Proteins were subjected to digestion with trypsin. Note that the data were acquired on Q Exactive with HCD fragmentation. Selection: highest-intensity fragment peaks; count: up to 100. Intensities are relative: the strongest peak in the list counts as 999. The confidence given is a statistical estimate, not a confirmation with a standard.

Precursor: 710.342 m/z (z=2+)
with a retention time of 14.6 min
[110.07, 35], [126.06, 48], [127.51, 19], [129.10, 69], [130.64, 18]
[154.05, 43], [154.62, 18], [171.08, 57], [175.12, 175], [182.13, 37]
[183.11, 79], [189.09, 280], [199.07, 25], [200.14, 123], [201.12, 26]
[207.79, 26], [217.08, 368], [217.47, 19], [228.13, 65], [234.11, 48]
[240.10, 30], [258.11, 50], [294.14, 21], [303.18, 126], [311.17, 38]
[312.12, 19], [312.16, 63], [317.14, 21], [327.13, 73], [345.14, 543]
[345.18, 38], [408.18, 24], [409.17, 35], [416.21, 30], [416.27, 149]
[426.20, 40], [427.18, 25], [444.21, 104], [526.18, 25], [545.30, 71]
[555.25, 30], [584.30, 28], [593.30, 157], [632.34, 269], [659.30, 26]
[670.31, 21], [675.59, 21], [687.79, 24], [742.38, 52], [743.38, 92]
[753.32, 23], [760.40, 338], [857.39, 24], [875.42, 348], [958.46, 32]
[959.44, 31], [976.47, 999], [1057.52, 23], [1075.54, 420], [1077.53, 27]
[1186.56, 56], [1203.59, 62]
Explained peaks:
175.12,y1
303.18,y2
416.27,y3
545.30,y4
632.34,y5
760.40,y6
875.42,y7
976.47,y8
1075.54,y9
1203.59,y10
217.08,b2
345.14,b3
444.21,b4
742.38,y6-18
958.46,y8-18
959.44,y8-17
1186.56,y10-17
593.30,y10-18(2+)
199.07,b2-18
327.13,b3-18
426.20,b4-18
427.18,b4-17
189.09,a2
317.14,a3
183.11,internal-VT-18
200.14,internal-QV-28
201.12,internal-VT
228.13,internal-QV
240.10,internal-EQ-18
258.11,internal-EQ
Peptide: SEQVTDQSEIQR
Chance of being right: 0.99
Modified residues: none; Molecular formula: C56H94N18O25; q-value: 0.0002